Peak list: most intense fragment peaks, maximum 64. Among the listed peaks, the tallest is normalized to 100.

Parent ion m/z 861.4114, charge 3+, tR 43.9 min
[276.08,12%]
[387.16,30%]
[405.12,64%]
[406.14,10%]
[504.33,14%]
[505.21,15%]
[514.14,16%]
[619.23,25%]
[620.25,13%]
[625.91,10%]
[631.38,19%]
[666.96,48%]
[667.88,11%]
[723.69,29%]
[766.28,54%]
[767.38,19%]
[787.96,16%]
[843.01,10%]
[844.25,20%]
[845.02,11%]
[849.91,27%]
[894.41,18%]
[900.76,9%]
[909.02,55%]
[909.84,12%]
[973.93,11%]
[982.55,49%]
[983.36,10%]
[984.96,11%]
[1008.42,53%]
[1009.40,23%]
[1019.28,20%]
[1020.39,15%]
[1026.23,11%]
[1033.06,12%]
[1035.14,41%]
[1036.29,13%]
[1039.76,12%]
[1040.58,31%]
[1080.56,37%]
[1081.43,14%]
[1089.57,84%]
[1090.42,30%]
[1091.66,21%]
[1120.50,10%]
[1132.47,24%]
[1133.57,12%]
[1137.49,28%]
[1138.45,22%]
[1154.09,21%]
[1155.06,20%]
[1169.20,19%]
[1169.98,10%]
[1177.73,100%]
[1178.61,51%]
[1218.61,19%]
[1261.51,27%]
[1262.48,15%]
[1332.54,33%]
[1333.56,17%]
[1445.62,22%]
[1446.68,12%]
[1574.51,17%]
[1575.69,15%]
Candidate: DLN(deam)GLTADAFIEALENQFDVEEK, probability 0.85
Modifications: deamidation on N3
Molecular formula: C113H172N26O43
Explained intensity: 73%
Bonds covered: 16 of 22
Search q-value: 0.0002
Identified fragments:
y2: 276.08
y3: 405.12
y4: 504.33
y5: 619.23
y6: 766.28
y7: 894.41
y8: 1008.42
y9: 1137.49
y10++: 625.91
y17++: 984.96
y18++: 1035.14
y21++: 1177.73
b5: 514.14
b10: 1019.28
b11: 1132.47
b12: 1261.51
b12++: 631.38
b13: 1332.54
b13++: 666.96
b14: 1445.62
b15++: 787.96
b17++: 909.02
b18++: 982.55
b19++: 1039.76
b20++: 1089.57
b21++: 1154.09
b22++: 1218.61
y3-H2O: 387.16
b20-H2O++: 1080.56
y20++ or y9-NH3: 1120.50
y3 13C: 406.14
y5 13C: 620.25
y6 13C: 767.38
y8 13C: 1009.40
b10 13C: 1020.39
b11 13C: 1133.57
y9 13C: 1138.45
b12 13C: 1262.48
b13 13C: 1333.56
b14 13C: 1446.68

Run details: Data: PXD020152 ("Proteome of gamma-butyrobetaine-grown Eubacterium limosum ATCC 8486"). Material from Eubacterium limosum was analysed. Sample conditions: strain: ATCC 8486; genome: CP019962.1; material: cells; treatment: gamma-butyrobetaine as growth substrate; dose: 50 mM; medium: defined anaerobic low salt medium. Proteins were subjected to digestion with trypsin. Instrument = Orbitrap Fusion. MS2 resolution: low (0.5 m/z tolerance).